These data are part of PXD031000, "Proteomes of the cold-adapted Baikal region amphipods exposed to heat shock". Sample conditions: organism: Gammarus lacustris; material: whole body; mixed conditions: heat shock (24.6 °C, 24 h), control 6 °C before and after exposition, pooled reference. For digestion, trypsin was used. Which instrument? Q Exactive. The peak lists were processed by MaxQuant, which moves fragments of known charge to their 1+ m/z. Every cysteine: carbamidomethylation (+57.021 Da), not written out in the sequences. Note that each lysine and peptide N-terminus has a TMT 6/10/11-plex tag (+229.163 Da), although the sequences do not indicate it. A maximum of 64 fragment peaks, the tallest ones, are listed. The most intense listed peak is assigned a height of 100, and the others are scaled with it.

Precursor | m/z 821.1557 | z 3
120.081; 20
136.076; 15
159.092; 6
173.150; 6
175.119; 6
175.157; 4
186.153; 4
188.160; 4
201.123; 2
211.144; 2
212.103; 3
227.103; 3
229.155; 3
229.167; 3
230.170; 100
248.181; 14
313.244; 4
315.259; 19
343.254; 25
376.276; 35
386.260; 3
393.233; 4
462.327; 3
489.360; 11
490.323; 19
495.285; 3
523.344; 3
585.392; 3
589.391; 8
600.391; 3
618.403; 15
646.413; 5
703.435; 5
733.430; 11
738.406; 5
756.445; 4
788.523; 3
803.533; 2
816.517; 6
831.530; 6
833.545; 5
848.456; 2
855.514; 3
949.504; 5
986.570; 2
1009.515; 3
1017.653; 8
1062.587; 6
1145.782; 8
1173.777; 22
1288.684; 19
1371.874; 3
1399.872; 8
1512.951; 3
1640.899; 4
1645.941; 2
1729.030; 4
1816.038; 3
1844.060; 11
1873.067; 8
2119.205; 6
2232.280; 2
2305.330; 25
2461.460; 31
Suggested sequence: IFVGGLKPELTDDEIK
Posterior probability: 99%
Formula: C105[13C]12H192N21[15N]3O32
Calculated mass: 2460.4448 Da
Mass error: +0.2 ppm
Neutral mass: 2460.445 Da
Residues whose order the peaks leave open: P8-E9
Ions assigned: 230.170 -> cleaved tag; 376.276 -> y1; 2461.460 -> precursor; 343.254 -> b1; 1173.777 -> b7; 120.081 -> immonium F; 490.323 -> b2; 315.259 -> a1; 1288.684 -> y9; 618.403 -> y3; 489.360 -> y2; 733.430 -> y4; 1844.060 -> b13; 1873.067 -> y13; 589.391 -> b3; 1399.872 -> b9; 1145.782 -> a7; 2119.205 -> y15; 816.517 -> b6; 1062.587 -> y7; 703.435 -> b5; 646.413 -> b4; 949.504 -> y6; 1729.030 -> b12; 1371.874 -> a9; 462.327 -> a2; 788.523 -> a6; 585.392 -> internal-GGLK; 1816.038 -> y12; 1512.951 -> b10; 227.103 -> internal-PE; 600.391 -> y3-H2O; 848.456 -> y5; 986.570 -> y14(2+); 1645.941 -> y10